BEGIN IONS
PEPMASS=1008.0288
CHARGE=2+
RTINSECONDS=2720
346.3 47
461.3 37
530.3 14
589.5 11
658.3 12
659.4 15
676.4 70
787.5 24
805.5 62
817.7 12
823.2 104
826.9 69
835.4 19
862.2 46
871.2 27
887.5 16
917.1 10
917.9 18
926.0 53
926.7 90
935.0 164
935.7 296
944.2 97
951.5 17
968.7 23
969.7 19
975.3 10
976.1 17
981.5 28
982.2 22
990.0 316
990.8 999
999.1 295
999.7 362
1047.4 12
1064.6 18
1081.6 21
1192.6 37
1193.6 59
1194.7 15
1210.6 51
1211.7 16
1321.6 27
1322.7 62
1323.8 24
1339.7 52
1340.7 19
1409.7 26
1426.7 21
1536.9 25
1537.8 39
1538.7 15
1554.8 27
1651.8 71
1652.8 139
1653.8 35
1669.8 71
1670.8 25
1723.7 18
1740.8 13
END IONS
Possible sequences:
- QLEALQRELEESKDAQK [99%]
PTMs: none
Formula: C84H143N25O32
Precursor mass error: +4.9 ppm
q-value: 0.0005
Precursor neutral mass: 2014.043 Da
Order not shown by the fragments: L2-E3, A4-E8, Q16-K17
Matched peaks:
  346.3 y3
  461.3 y4
  676.4 y6
  805.5 y7
  823.2 y14(2+)
  871.2 b15(2+)
  935.0 b16(2+) or y16-18(2+)
  944.2 y16(2+)
  968.7 b8
  999.1 precursor-18(2+)
  1081.6 b9
  1192.6 b10-18
  1193.6 b10-17
  1194.7 b10-17 M+1
  1210.6 b10
  1211.7 b10 M+1
  1321.6 b11-18
  1322.7 b11-17
  1323.8 b11-17 M+1
  1339.7 b11
  1340.7 b11 M+1
  1409.7 b12-17
  1426.7 b12
  1536.9 b13-18
  1537.8 b13-17
  1538.7 b13-17 M+1
  1554.8 b13
  1651.8 b14-18
  1652.8 b14-17
  1653.8 b14-17 M+1
  1669.8 b14
  1670.8 b14 M+1

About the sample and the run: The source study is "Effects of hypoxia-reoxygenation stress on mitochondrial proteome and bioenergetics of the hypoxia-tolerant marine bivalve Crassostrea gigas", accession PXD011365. Sample organism: Magallana gigas. Experimental condition: material: gill mitochondria. The digest was prepared with trypsin. The fragments were produced by CID. The fragment scans are low resolution (about ±0.5 m/z).